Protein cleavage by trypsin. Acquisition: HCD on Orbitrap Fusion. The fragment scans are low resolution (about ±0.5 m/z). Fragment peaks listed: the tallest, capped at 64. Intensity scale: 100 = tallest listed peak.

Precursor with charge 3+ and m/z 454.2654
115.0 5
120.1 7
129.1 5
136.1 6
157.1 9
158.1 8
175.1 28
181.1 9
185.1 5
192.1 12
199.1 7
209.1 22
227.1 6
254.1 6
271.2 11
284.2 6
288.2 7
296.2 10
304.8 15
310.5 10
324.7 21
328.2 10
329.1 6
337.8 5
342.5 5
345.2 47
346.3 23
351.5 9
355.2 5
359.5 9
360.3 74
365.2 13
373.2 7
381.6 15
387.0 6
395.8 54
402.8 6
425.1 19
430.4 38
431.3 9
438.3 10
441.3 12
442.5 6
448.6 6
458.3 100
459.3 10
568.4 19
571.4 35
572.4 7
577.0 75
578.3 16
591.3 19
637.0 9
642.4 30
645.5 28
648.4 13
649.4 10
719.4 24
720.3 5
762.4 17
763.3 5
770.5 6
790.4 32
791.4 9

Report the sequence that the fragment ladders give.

Precursor record: m/z 454.2654 | charge 3+ | neutral mass 1359.774 Da.

The y series goes from the C-terminus, and its starting value is water plus a proton (19.018):
y1 175.1: +156.1 = R
y2 288.2: +113.1 = L/I
y3 345.2: +57.0 = G
y4 458.3: +113.1 = L/I
y5 571.4: +113.1 = L/I
y6 642.4: +71.0 = A
y7 770.5: +128.1 = K/Q
The last y ion falls 590.3 short of MH+, which corresponds to an unresolved gap

b series, reading in from the N-terminus, initial value a proton (1.007):
b2 209.1: +208.1 = a gap, perhaps A + H
b3 365.2: +156.1 = R
b5 591.3: +226.1 = a gap, perhaps E + P, or L/I + L/I
b6 719.4: +128.1 = K/Q
b7 790.4: +71.0 = A

The steps fix (208.1 Da)R(226.1 Da)(K/Q)ALLGLR, where a mass stands for residues that they leave open. Read L as L or I.

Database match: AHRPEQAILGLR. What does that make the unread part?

208.1 Da is AH, whose residues add up to 208.096.
226.1 Da is PE, whose residues add up to 226.095.
Total: 1359.774 Da calculated, 1359.774 Da from the precursor.

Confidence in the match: 99%
Annotated peaks: 157.1 -> y1-H2O, 175.1 -> y1, 181.1 -> a2, 209.1 -> b2, 271.2 -> y2-NH3, 288.2 -> y2, 328.2 -> y3-NH3, 345.2 -> y3, 360.3 -> b6^2, 365.2 -> b3, 395.8 -> b7^2, 441.3 -> y4-NH3 or y8-H2O^2, 458.3 -> y4, 459.3 -> y4+i, 571.4 -> y5, 572.4 -> y5+i, 577.0 -> y10^2, 591.3 -> b5, 642.4 -> y6, 645.5 -> y11^2, 719.4 -> b6, 720.3 -> b6+i, 770.5 -> y7, 790.4 -> b7, 791.4 -> b7+i